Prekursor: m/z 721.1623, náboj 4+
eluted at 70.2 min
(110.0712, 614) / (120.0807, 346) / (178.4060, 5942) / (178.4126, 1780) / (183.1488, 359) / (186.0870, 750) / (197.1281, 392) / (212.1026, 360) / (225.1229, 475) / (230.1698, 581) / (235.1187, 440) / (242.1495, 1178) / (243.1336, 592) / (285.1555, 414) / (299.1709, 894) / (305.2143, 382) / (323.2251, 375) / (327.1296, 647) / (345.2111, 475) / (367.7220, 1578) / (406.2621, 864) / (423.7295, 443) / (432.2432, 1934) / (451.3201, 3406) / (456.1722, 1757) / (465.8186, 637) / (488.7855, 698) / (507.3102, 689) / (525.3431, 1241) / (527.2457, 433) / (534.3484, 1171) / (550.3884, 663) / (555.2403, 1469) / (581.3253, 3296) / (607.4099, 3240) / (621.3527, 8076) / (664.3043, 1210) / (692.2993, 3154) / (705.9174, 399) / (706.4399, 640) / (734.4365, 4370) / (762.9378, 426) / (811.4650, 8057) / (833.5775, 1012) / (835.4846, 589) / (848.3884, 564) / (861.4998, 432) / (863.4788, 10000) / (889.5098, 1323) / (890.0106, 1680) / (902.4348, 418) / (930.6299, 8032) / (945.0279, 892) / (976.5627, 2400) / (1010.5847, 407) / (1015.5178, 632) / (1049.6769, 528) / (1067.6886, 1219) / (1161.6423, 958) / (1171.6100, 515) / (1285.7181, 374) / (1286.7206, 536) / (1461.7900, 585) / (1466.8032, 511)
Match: [TMTpro]-TTNIELQGVPNDEVHPLLGVK[TMTpro] (almost certain)
Modified residues: a TMTpro tag on the N-terminus and a TMTpro tag on K21 | Chemical formula: C116[13C]14H215N29[15N]4O39 | Theoretical neutral mass: 2880.6206 Da | Precursor mass error: -0.2 ppm | Protein match: Retinoblastoma-binding protein 5 (RBBP5, Q15291) | Neutral mass: 2880.620 Da | Order not shown by the fragments: D12-V14
Peak identities: {"y1": 451.3201, "y2": 550.3884, "y3": 607.4099, "y5": 833.5775, "y6": 930.6299, "y6++": 465.8186, "y7": 1067.6886, "y7++": 534.3484, "y10++": 705.9174, "y11++": 762.9378, "y12++": 811.4650, "y14++": 889.5098, "b1": 406.2621, "b2": 507.3102, "b3": 621.3527, "b4": 734.4365, "b5": 863.4788, "b6": 976.5627, "b8": 1161.6423, "y15-NH3++": 945.0279, "a4": 706.4399, "a5": 835.4846, "internal-QG": 186.0870, "internal-VP": 197.1281, "internal-PN": 212.1026, "internal-IE-H2O": 225.1229, "internal-HP": 235.1187, "internal-LQ": 242.1495, "internal-IE": 243.1336, "internal-QGV": 285.1555, "internal-LQG": 299.1709, "internal-PND": 327.1296, "internal-PNDE": 456.1722, "internal-PNDEV": 555.2403, "internal-PNDEVH": 692.2993, "imm(H)": 110.0712, "whole tag": 305.2143, "y14++ M+1": 890.0106}

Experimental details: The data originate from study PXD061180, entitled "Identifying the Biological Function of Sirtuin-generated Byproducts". The sample was obtained from Homo sapiens. Sample conditions: strain: HCT116; material: cell lysate; extract: soluble fraction after 48-58 °C heat gradient; multiplexed treatments: water control, O-acetyl-ADP-ribose, ADP-ribose, nicotinamide, NAD, AMP (1 mM each). Digestion protease: trypsin. Tandem mass spectra were obtained on Orbitrap Fusion Lumos by means of HCD fragmentation.